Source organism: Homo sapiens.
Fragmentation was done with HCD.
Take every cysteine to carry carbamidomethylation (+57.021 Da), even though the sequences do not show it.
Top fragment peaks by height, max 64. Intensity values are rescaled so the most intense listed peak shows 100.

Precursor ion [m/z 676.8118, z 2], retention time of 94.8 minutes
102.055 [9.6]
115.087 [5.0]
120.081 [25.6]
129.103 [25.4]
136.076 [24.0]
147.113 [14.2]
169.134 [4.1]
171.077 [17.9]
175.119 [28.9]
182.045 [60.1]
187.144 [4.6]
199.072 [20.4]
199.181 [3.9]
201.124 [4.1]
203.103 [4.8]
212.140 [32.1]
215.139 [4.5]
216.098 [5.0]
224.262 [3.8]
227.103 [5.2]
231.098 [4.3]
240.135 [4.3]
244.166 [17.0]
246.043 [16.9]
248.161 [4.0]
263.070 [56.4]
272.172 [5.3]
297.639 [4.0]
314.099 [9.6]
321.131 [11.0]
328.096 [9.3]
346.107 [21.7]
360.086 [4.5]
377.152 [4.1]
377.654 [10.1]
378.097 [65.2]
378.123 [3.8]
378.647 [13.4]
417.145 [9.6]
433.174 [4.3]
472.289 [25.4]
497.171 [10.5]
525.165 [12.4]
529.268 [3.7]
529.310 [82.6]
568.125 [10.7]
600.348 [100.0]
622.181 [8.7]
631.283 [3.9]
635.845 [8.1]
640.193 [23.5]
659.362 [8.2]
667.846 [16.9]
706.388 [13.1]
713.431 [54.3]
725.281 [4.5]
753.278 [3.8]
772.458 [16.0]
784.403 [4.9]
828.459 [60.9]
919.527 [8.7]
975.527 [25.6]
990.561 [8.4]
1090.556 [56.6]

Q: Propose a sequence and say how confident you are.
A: DM(ox)DFDIAGPSIR
ID confidence: secure, 99%
Other contenders: none found

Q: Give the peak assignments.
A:
imm(F): 120.081
y1: 175.119
b2-CH4SO: 199.072
SI internal: 201.124
b2: 263.070
b3-CH4SO: 314.099
b3-H2O: 360.086
b3: 378.097
y4: 472.289
a4: 497.171
b4: 525.165
y5: 529.310
y6: 600.348
b5-H2O: 622.181
b5: 640.193
y7: 713.431
a6: 725.281
b6: 753.278
y8: 828.459
y9: 975.527
y10: 1090.556